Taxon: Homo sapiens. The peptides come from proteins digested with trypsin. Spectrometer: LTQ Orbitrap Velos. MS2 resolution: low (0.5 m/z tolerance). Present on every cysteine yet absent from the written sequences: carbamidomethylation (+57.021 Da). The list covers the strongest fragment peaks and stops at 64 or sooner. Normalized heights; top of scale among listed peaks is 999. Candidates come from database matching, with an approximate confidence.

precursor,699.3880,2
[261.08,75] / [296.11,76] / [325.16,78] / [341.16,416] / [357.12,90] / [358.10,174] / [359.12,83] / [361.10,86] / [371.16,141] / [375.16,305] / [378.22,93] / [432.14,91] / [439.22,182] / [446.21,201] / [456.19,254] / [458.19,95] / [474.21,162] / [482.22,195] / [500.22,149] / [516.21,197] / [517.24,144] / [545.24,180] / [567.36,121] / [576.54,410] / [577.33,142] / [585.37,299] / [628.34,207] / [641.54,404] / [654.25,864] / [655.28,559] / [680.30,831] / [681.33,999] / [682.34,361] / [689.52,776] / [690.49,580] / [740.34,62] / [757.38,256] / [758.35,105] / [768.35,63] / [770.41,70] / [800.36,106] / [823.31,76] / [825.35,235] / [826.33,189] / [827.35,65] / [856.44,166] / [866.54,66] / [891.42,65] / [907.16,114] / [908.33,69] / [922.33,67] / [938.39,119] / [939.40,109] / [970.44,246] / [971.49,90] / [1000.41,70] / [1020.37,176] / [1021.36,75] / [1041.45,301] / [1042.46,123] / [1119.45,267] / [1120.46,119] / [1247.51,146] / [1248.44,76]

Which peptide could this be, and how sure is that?
DLQANVEHLVQK[+4.0251]
Confidence in the match: 99%

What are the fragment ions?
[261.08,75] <y2-H2O> / [296.11,76] <none> / [325.16,78] <none> / [341.16,416] <none> / [357.12,90] <b3> / [358.10,174] <none> / [359.12,83] <none> / [361.10,86] <y3-NH3> / [371.16,141] <none> / [375.16,305] <none> / [378.22,93] <y3> / [432.14,91] <none> / [439.22,182] <none> / [446.21,201] <none> / [456.19,254] <none> / [458.19,95] <none> / [474.21,162] <y4-NH3> / [482.22,195] <none> / [500.22,149] <none> / [516.21,197] <none> / [517.24,144] <none> / [545.24,180] <none> / [567.36,121] <none> / [576.54,410] <none> / [577.33,142] <none> / [585.37,299] <y10^2> / [628.34,207] <y5> / [641.54,404] <none> / [654.25,864] <none> / [655.28,559] <none> / [680.30,831] <none> / [681.33,999] <none> / [682.34,361] <none> / [689.52,776] <none> / [690.49,580] <none> / [740.34,62] <y6-NH3> / [757.38,256] <y6> / [758.35,105] <y6 13C> / [768.35,63] <none> / [770.41,70] <b7> / [800.36,106] <none> / [823.31,76] <none> / [825.35,235] <none> / [826.33,189] <none> / [827.35,65] <none> / [856.44,166] <y7> / [866.54,66] <none> / [891.42,65] <none> / [907.16,114] <none> / [908.33,69] <none> / [922.33,67] <none> / [938.39,119] <none> / [939.40,109] <none> / [970.44,246] <y8> / [971.49,90] <y8 13C> / [1000.41,70] <none> / [1020.37,176] <b9> / [1021.36,75] <b9 13C> / [1041.45,301] <y9> / [1042.46,123] <y9 13C> / [1119.45,267] <b10> / [1120.46,119] <b10 13C> / [1247.51,146] <b11> / [1248.44,76] <b11 13C>

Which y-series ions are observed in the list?
y3, y5, y6, y7, y8, y9 and y10.

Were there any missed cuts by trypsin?
Zero.

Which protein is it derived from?
ATP-dependent 6-phosphofructokinase, muscle type (PFKM, P08237), residues 604 to 615.

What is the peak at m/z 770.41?
m/z 770.41, ion b7, the first 7 residues (DLQANVE), charge 1+.